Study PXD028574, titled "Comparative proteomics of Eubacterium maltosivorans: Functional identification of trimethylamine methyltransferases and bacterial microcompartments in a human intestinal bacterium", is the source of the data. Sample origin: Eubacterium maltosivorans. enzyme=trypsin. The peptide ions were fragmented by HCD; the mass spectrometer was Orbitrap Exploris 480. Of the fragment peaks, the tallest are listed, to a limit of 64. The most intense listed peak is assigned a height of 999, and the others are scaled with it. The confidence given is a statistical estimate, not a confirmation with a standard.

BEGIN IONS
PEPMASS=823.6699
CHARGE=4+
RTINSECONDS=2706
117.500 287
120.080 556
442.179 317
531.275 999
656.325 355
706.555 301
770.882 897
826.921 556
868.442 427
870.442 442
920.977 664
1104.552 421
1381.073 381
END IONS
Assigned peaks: 531.275 [y5] | 868.442 [y8 +HTV] | 656.325 [y12^2] | 826.921 [y15^2 +LEV] | 870.442 [y16^2 +S] | 920.977 [y17^2 +T] | 1104.552 [b10] | 120.080 [F immonium]
Best match: DKFTIGIVDDVTFTSLEVTDNIHTVPEGTK (possible, 60%)